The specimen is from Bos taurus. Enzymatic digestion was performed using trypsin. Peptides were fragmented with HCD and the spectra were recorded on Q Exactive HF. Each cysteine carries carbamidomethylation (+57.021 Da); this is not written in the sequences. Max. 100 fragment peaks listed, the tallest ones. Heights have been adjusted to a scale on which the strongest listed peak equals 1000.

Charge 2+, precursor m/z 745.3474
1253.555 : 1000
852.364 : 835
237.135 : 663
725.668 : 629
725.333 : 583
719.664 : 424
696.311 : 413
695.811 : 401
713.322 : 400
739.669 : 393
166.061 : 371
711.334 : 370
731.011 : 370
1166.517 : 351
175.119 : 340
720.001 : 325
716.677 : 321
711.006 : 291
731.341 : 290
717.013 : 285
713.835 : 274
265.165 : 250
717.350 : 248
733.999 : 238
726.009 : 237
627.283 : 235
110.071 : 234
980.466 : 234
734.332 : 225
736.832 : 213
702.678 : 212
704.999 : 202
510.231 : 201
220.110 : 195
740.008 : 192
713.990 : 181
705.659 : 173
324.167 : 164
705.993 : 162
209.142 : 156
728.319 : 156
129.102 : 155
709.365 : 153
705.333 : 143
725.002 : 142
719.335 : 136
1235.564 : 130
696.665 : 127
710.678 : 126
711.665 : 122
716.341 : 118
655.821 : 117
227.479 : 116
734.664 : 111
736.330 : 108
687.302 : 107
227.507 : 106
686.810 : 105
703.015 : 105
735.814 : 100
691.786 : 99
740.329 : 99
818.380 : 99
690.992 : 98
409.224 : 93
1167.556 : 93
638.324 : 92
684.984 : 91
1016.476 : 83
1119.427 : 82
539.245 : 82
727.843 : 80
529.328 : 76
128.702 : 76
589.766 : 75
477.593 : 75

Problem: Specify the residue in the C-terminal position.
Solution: R (arginine).

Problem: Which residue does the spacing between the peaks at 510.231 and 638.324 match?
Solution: That is a gap of 128.093, so it matches lysine (K) (residue mass 128.095).

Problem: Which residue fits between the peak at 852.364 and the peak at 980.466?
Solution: Peak-to-peak difference 128.102; matches lysine (K), residue mass 128.095.

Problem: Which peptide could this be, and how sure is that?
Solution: VHSGEKPYQCER
Confidence: almost certain
Other candidates: n/a

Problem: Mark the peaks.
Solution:
m/z 175.119: y_1
m/z 852.364: y_6
m/z 980.466: y_7
m/z 1166.517: y_9
m/z 1253.555: y_10
m/z 627.283: y_10++
m/z 695.811: y_11++
m/z 237.135: b_2
m/z 324.167: b_3
m/z 510.231: b_5
m/z 638.324: b_6
m/z 686.810: y_11-H2O++
m/z 687.302: y_11-NH3++
m/z 209.142: a_2
m/z 736.832: precursor-NH3++
m/z 110.071: Imm-H
m/z 696.311: y_11++ isotope

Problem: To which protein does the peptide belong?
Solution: Zinc finger protein 740 (A0AAA9SEK0), residues 150 to 161 (shared; other genes: 1).

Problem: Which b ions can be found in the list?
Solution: b2, b3, b5 and b6.